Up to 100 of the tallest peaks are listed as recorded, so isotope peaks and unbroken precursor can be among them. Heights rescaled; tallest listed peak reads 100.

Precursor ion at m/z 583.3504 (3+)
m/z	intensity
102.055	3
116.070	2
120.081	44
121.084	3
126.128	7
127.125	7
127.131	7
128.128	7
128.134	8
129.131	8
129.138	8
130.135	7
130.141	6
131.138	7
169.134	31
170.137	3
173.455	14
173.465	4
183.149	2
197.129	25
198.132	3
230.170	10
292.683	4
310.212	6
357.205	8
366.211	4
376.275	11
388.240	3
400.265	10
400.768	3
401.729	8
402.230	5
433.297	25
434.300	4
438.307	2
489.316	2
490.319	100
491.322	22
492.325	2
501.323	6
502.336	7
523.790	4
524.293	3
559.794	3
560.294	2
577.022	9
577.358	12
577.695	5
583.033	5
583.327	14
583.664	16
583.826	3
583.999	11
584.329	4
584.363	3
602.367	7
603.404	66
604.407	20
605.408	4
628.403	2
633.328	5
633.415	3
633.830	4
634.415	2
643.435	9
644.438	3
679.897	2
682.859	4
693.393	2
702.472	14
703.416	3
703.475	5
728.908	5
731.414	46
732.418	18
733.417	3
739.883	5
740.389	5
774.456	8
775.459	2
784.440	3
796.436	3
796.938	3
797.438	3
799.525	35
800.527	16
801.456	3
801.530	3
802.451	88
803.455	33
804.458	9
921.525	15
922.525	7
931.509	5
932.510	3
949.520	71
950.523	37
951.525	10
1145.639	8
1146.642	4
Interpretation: [TMT6plex]-GTLTEAFPVLGGK[TMT6plex] - 99%
Modified residues: a TMT 6/10/11-plex tag on the N-terminus and a TMT 6/10/11-plex tag on K13
Chemical formula: C75[13C]8H136N16[15N]2O22
Precursor error: +0.5 ppm
Matched intensity: 81%
Protein match: Tripeptidyl-peptidase 2 (TPP2, P29144)
Neutral mass: 1747.029 Da
Stretches of unproven order: G1-T2
Matched peaks:
102.055 E immonium
120.081 F immonium
121.084 F immonium iso1
126.128 reporter
127.125 reporter
127.131 reporter
128.128 reporter
128.134 reporter
129.131 reporter
129.138 reporter
130.135 reporter
130.141 reporter
131.138 reporter
169.134 PV-CO internal
170.137 PV-CO internal iso1
197.129 PV internal
198.132 PV internal iso1
230.170 whole tag
310.212 PVL internal
376.275 y1
388.240 b2
400.265 y6^2
400.768 y6^2 iso1
433.297 y2
434.300 y2 iso1
490.319 y3
491.322 y3 iso1
492.325 y3 iso2
501.323 b3
602.367 b4
603.404 y4
604.407 y4 iso1
605.408 y4 iso2
702.472 y5
703.416 a5
703.475 y5 iso1
731.414 b5
732.418 b5 iso1
733.417 b5 iso2
774.456 a6
775.459 a6 iso1
784.440 b6-H2O
799.525 y6
800.527 y6 iso1
801.530 y6 iso2
802.451 b6
803.455 b6 iso1
804.458 b6 iso2
921.525 a7
922.525 a7 iso1
931.509 b7-H2O
932.510 b7-H2O iso1
949.520 b7
950.523 b7 iso1
951.525 b7 iso2
1145.639 b9
1146.642 b9 iso1

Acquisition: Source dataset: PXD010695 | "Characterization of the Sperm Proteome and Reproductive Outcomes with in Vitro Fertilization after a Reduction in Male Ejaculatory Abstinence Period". The sample was prepared from Homo sapiens. Conditions of this sample: material: sperm from semen; clinical group: normal. The digest was prepared with trypsin. Tandem mass spectra were obtained on Orbitrap Fusion by means of HCD fragmentation.